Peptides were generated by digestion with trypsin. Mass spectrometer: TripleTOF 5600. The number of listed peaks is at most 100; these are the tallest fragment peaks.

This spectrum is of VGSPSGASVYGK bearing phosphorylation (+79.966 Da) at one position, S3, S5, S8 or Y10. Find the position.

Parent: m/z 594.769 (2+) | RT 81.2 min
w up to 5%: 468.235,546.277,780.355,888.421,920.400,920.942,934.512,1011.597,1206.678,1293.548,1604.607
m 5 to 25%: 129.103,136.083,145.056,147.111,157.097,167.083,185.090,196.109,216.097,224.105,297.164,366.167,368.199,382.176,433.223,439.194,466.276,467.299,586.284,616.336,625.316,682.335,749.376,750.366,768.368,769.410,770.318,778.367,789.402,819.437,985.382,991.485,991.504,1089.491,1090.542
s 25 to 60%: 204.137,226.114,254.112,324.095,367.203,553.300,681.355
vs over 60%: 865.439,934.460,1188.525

With the modification on S3 there is a fit to b3 at 324.095, y9^2 at 433.223 and y9 at 865.439; with it on S5 there is not. b3 at 324.095, y7 at 681.355 and y9 at 865.439 can be explained by S3 but not by S8. S3, not Y10, is consistent with b3 at 324.095, y7 at 681.355 and y9 at 865.439. site: S3 | peptide: VGS[Phospho]PSGASVYGK.

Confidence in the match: very strong
Peak annotations: a2 = 129.103, y1 = 147.111, b2 = 157.097, int(PS-H2O) = 167.083, int(PS) = 185.090, y2 = 204.137, int(SGA) = 216.097, b3-H3PO4 = 226.114, b3 = 324.095, y9^2 = 433.223, y5 = 553.300, y7 = 681.355, y9 = 865.439, y10-H3PO4 = 934.460, y11-H3PO4 = 991.485, precursor = 1188.525